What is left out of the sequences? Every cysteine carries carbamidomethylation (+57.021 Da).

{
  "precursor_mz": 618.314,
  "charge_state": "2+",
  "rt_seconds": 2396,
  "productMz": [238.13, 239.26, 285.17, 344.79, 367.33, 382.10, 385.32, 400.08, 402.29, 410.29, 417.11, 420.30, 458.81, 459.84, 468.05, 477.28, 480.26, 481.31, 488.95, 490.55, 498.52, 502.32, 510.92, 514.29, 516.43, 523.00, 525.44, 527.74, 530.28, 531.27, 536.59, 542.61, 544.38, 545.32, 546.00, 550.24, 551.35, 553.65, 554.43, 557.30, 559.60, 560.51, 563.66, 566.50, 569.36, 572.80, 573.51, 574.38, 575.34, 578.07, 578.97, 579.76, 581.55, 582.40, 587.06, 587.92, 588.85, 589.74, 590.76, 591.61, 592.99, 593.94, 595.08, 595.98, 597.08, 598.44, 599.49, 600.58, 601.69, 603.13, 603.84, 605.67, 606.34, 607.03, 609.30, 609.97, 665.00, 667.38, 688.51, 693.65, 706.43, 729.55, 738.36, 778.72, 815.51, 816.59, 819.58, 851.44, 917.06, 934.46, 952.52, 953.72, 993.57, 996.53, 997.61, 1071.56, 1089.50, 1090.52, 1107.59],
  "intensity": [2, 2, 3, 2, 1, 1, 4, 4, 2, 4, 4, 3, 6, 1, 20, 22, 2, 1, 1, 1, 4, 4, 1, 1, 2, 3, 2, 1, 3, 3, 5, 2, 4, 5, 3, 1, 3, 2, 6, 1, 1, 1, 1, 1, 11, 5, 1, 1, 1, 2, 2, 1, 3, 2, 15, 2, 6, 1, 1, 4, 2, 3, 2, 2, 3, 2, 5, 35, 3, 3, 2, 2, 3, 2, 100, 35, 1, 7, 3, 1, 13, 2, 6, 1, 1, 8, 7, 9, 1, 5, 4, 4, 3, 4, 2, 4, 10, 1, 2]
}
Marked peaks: 609.30 -> precursor-H2O 2+, 468.05 -> y8 2+, 706.43 -> y6, 569.36 -> y5, 1089.50 -> b9, 851.44 -> b7, 819.58 -> y7, 667.38 -> b5, 738.36 -> b6, 417.11 -> b3, 385.32 -> y3, 952.52 -> b8, 502.32 -> a4, 410.29 -> y7 2+, 1071.56 -> b9-H2O, 688.51 -> y6-H2O, 551.35 -> y5-H2O, 530.28 -> b4, 1090.52 -> b9 iso1
Ranked matches:
#1 WDDLHALTHK 99%
Chemical formula: C56H82N16O16; Share of listed intensity explained: 43%; Backbone bonds with an ion: 8 of 9; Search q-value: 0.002; Source protein: Uncharacterized peptidase YFR006W (YFR006W, P43590); Stretches of unproven order: W1-D2

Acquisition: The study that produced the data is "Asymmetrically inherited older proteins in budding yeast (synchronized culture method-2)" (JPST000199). Origin (species): Saccharomyces cerevisiae. Virgin G1 cells cell-surface biotinylated, one synchronized cycle with stable-isotope amino acid labelling of new proteins; mothers and daughters separated; proteins fractionated (24 fractions) and analysed by LC-MS/MS on LTQ Orbitrap. Conditions of this sample: run type: fraction series; material: mother cells; time: one synchronized cell cycle from virgin G1 cells; fraction: 14. The peptides result from digestion with trypsin. The mass spectrometer was LTQ Orbitrap. The fragment scans are low resolution (about ±0.5 m/z).